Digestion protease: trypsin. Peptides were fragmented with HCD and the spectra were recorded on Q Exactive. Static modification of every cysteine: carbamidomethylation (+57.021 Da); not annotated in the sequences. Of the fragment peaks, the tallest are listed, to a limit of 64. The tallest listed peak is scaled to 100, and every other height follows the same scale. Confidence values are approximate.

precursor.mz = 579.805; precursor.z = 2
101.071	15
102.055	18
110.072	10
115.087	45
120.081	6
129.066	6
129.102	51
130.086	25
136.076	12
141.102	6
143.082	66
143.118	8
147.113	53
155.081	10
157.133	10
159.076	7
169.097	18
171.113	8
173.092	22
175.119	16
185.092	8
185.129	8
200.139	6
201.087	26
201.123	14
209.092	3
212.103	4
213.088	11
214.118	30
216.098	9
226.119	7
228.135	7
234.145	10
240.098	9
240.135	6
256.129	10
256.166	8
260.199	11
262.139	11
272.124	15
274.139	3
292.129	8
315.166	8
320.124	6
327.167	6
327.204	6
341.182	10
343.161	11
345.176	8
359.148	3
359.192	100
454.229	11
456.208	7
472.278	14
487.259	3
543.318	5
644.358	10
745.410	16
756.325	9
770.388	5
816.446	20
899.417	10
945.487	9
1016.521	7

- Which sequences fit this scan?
    AAAEATTAIPDK 99%

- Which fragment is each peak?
  y3 (359.19), b2 (143.08), y1 (147.11), y1-H2O (129.10), a2 (115.09), b3 (214.12), internal-AE (201.09), y1-NH3 (130.09), internal-AT (173.09), y8 (816.45), immonium E (102.06), y7 (745.41), internal-AAE (272.12), y4 (472.28), b4 (343.16), internal-PD (213.09), y2 (262.14), internal-AT-H2O (155.08), internal-ATT-H2O (256.13), internal-AI-CO (157.13), y3-H2O (341.18), y6 (644.36), y9 (945.49), internal-PD-CO (185.09), a4 (315.17), internal-ATTA (345.18), internal-AI (185.13), y10 (1016.52), y5 (543.32), internal-ATT (274.14)

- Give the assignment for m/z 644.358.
  At m/z 644.358 the ion is y6, which denotes the last 6 residues (TAIPDK), charge 1+.

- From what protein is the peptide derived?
  ATP synthase F1 complex delta/epsilon subunit N-terminal domain-containing protein (D9Q98_005613, A0A9D4TN12), residues 61 to 72.

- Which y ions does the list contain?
  y1, y2, y3, y4, y5, y6, y7, y8, y9 and y10.